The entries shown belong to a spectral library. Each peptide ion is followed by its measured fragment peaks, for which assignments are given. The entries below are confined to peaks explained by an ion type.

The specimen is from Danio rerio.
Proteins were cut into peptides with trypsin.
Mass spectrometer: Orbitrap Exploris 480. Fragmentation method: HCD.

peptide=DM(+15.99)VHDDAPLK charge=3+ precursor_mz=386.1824
{110.0713, 39} "imm H", {129.1023, 100} "y(1)-H2O", {130.0863, 65} "y(1)-NH3", {147.1129, 79} "y(1)", {179.1287, 41} "y(3)++"
{183.1497, 26} "internal PL-CO", {211.1440, 19} "internal PL", {237.1348, 15} "internal VH", {260.1974, 31} "y(2)", {357.2502, 77} "y(3)"
{368.1185, 13} "internal HDD", {398.2038, 39} "y(7)++", {428.2879, 27} "y(4)", {439.1563, 13} "internal HDDA", {447.7383, 20} "y(8)++"
{543.3121, 13} "y(5)", {658.3437, 26} "y(6)", {729.2516, 14} "b(6)", {736.2903, 26} "b(7)-CH4SO", {800.2889, 22} "b(7)"
Certainty: very high, 99%

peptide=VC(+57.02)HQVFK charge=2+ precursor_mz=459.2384
{110.0713, 41} "imm H", {120.0809, 24} "imm F", {129.1024, 100} "y(1)-H2O", {130.0865, 32} "y(1)-NH3", {147.1130, 46} "y(1)"
{261.1572, 12} "y(4)++", {294.1821, 15} "y(2)", {409.7040, 23} "y(6)++", {525.2255, 31} "b(4)", {624.2932, 12} "b(5)"
{658.3688, 28} "y(5)", {818.3958, 38} "y(6)"
Certainty: very high, 99%

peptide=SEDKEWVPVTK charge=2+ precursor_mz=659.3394
{129.1024, 54} "y(1)-H2O", {130.0858, 12} "y(1)-NH3", {147.1127, 24} "y(1)", {189.0874, 19} "a(2)", {197.1281, 10} "internal VP"
{217.0810, 13} "b(2)", {230.1495, 14} "y(2)-H2O", {248.1606, 60} "y(2)", {298.1735, 11} "internal PVT", {332.1093, 10} "b(3)"
{444.2819, 100} "y(4)", {493.7817, 11} "y(8)++", {551.2982, 11} "y(9)++", {571.2343, 12} "b(5)-H2O", {589.2428, 22} "b(5)"
{729.4288, 24} "y(6)", {775.3270, 20} "b(6)", {858.4692, 29} "y(7)", {874.3939, 49} "b(7)", {971.4435, 8} "b(8)"
Certainty: very high, 99%